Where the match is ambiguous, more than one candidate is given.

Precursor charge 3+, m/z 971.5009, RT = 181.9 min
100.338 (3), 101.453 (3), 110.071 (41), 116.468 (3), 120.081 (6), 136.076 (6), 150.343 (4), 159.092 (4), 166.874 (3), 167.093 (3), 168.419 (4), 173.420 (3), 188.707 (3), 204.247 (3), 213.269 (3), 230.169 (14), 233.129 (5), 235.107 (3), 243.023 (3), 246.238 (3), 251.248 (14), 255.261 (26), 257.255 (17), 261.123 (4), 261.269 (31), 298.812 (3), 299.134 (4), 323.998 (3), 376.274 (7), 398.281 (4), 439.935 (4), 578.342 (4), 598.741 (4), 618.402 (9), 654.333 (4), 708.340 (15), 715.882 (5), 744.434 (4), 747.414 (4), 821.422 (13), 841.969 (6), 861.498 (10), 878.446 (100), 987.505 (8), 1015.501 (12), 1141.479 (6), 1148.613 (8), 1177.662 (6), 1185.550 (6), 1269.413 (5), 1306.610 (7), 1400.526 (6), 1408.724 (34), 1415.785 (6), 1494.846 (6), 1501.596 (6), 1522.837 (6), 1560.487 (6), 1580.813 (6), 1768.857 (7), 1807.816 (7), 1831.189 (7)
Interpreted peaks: 376.274 [y1], 618.402 [y3], 861.498 [y5], 1148.613 [y8], 1408.724 [y10], 708.340 [b4], 821.422 [b5], 878.446 [b6], 1015.501 [b7], 1306.610 [b10], 987.505 [a7], 233.129 [PY-CO internal], 235.107 [YA internal], 261.123 [PY internal], 110.071 [imm H], 120.081 [imm F], 136.076 [imm Y], 159.092 [imm W], 230.169 [whole tag]
Peptide: (tmt)-SDFELGHYAGVVPYGTEGWLEK(tmt)
Conf.: probable
Other candidates: none
Mods: a TMT 6/10/11-plex tag on the N-terminus and a TMT 6/10/11-plex tag on K22 | Molecular formula: C130[13C]8H200N28[15N]2O39 | Calculated monoisotopic mass: 2911.4798 Da | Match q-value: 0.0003 | Protein: Myosin heavy chain 6/7 (MGAL_10B042719, A0A8B6H7X6) | Location: 2170-2191 | Organism: Mytilus galloprovincialis

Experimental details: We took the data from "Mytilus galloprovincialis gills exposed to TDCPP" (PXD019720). This sample is of Mytilus galloprovincialis origin. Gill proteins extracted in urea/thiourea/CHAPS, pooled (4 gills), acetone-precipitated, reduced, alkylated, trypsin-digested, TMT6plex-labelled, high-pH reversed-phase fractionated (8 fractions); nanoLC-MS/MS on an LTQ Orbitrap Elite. The sample: run type: fraction series; material: gills; mixed conditions: control, solvent control (acetone) and TDCPP 10 µg/L at 7 and 28 days; extract: high pH reversed-phase peptide fraction; fraction: fraction 5. Digestion: trypsin. Instrument = LTQ Orbitrap Elite.